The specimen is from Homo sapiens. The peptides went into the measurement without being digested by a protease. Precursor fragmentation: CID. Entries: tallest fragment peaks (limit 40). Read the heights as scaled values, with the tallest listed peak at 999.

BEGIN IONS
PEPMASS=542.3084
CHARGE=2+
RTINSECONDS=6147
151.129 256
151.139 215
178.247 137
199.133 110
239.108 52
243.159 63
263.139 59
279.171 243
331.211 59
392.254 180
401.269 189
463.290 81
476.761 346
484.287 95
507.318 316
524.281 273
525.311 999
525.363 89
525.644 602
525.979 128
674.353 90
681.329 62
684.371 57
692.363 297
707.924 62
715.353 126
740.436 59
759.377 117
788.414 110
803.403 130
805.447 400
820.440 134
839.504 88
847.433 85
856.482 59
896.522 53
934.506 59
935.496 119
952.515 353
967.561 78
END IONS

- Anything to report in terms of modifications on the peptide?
  No.

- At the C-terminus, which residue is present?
  L/I = leucine or isoleucine.

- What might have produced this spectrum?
  NLYTSILFL
Confidence: firm

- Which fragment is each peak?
  279.171 is y(2), 392.254 is y(3), 856.482 is y(7), 692.363 is b(6), 805.447 is b(7), 952.515 is b(8), 674.353 is b(6)-18, 788.414 is b(7)-17, 934.506 is b(8)-18, 935.496 is b(8)-17